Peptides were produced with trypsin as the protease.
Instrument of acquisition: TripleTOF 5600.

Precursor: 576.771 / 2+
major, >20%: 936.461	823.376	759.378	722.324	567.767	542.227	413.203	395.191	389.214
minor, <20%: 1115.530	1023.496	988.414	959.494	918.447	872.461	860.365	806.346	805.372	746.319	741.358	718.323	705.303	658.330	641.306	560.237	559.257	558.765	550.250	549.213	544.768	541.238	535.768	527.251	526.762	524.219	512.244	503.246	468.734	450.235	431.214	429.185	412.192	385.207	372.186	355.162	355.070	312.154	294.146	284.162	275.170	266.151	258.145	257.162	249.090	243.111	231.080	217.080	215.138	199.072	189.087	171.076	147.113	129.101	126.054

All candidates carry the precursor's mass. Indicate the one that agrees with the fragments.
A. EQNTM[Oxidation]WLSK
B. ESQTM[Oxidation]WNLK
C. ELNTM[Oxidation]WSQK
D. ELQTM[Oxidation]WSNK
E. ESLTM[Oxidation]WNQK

E
Matching b and y ions: 3 for A, 6 for B, 4 for C, 3 for D and 11 for E.

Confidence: 99%
Peak assignments: y1-H2O+ = 129.10, y1+ = 147.11, a2+ = 189.09, b2-H2O+ = 199.07, internal LT = 215.14, b2+ = 217.08, internal TM[Oxidation]-H2O = 231.08, internal TM[Oxidation] = 249.09, y2-H2O+ = 257.16, y2-NH3+ = 258.15, y2+ = 275.17, b3-H2O+ = 312.15, y3-NH3+ = 372.19, y3+ = 389.21, y6++ = 412.19, b4-H2O+ = 413.20, internal WNQ = 429.19, b4+ = 431.21, y7++ = 468.73, y8-H2O++ = 503.25, prec-CH4SO++ = 544.77, internal TM[Oxidation]WN = 549.21, b5-H2O+ = 560.24, prec-H2O++ = 567.77, y5-CH4SO+ = 658.33, y5-NH3+ = 705.30, y5+ = 722.32, b6-H2O+ = 746.32, y6-CH4SO+ = 759.38, y6-H2O+ = 805.37, y6-NH3+ = 806.35, y6+ = 823.38, b7-H2O+ = 860.37, y7-CH4SO+ = 872.46, y7-H2O+ = 918.45, y7+ = 936.46, y8-CH4SO+ = 959.49, b8-H2O+ = 988.41, y8+ = 1023.50